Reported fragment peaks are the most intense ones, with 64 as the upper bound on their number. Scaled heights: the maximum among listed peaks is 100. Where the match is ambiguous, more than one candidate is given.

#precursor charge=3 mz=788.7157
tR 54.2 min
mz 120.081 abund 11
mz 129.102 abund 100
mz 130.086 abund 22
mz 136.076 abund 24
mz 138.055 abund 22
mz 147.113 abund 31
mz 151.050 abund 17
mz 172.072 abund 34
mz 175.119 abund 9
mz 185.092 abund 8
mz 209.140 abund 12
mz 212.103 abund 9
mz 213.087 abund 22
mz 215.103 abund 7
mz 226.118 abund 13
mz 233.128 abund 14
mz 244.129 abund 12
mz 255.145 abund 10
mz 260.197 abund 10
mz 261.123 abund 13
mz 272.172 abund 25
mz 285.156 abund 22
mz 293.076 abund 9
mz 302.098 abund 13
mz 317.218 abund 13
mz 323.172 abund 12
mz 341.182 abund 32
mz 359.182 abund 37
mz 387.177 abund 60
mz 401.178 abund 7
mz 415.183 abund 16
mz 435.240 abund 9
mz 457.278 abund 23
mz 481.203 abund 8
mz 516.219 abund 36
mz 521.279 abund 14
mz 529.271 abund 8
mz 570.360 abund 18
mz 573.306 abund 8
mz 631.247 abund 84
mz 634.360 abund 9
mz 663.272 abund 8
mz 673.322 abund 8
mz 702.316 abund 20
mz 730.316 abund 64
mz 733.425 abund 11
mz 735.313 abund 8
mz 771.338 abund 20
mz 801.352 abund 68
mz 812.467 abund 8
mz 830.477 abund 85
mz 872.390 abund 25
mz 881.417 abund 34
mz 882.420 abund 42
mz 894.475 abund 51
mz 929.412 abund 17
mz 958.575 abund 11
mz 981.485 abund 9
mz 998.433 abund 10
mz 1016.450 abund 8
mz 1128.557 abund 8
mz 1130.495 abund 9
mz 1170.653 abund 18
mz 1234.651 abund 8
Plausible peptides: no reliable match

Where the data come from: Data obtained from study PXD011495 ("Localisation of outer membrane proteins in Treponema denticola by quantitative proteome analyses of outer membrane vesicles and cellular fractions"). Species of origin: Treponema denticola ATCC 35405. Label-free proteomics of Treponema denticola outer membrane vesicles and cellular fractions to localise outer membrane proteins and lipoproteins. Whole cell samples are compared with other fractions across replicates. The sample: strain: ATCC 35405. Protein digestion was performed with trypsin. The instrument in this experiment was Q Exactive.